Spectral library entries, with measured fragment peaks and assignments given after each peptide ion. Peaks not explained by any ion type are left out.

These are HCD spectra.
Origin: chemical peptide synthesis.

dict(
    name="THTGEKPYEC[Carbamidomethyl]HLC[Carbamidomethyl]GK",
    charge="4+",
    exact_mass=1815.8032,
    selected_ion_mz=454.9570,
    moz=[450.455,526.906,450.706,582.251,388.504,239.114,429.696,129.102,429.946,526.225,533.725,477.249,493.224,387.672,364.164,572.592,508.214,654.319,557.572,447.528,340.161,110.071,670.787,318.658,233.128,204.134,452.194,614.306,774.337,646.296,211.119,903.383,307.657,397.183,261.124,136.076,498.230,739.331,147.113,376.191,133.043],
    abundance=[1.000,0.922,0.840,0.681,0.475,0.394,0.345,0.300,0.254,0.172,0.155,0.134,0.126,0.126,0.116,0.083,0.078,0.065,0.062,0.060,0.052,0.049,0.047,0.045,0.044,0.039,0.036,0.036,0.034,0.034,0.033,0.033,0.030,0.029,0.028,0.027,0.027,0.027,0.025,0.024,0.024],
    ann=["parent-18^4+","y13^3+","parent-17^4+","y9^2+","y9^3+","b2","y14^4+","y1-18","y14^4+ 13C","b5","y8^2+","y4","y12^3+","y6^2+","y3","y14^3+","b5-18","b6","b14^3+","b11^3+","b3","imm. H","b11^2+","b6-18^2+","int PY-28","y2","y7^2+","y5","y6","y10^2+","a2","y7","y5^2+","b4","int PY","imm. Y","a5","y12^2+","y1","b7^2+","imm. C(cam)"]
)
Confidence: 0.99